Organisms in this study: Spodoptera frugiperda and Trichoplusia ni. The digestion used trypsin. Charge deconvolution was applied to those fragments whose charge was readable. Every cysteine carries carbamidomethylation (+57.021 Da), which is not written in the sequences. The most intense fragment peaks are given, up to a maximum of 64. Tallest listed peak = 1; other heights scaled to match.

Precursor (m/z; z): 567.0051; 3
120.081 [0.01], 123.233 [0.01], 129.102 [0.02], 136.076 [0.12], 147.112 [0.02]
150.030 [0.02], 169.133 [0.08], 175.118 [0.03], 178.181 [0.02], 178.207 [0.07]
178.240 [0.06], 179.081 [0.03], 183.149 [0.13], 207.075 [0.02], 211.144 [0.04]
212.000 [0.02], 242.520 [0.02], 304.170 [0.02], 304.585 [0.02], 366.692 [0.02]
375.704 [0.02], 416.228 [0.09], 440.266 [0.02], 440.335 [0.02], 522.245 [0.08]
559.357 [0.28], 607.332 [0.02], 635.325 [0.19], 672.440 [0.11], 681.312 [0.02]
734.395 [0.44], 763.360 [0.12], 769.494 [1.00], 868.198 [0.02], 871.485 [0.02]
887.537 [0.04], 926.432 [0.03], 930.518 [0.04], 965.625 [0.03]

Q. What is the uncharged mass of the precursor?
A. It comes to 1697.993 Da, via (m/z − 1.00728) × 3.

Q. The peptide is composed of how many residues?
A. Length: 16 residues.

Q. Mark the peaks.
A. 175.118 (y1); 183.149 (internal-PI-CO); 211.144 (internal-PI); 416.228 (b8^2); 522.245 (b5); 559.357 (y5); 607.332 (a6); 635.325 (b6); 672.440 (y6); 734.395 (b7); 769.494 (y7); 930.518 (b9)

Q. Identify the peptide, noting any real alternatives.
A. NAQHAIVPVPIGTIIR
Posterior probability: 99%

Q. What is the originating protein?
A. Mitochondrial ribosome-associated GTPase 2 (LOC113508864, A0A7E5X528, Trichoplusia ni), residues 122 to 137.

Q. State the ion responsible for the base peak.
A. The ion observed at m/z 769.494 is y7. It represents the last 7 residues (PIGTIIR), charge 1+.

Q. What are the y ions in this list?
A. y1, y5, y6 and y7.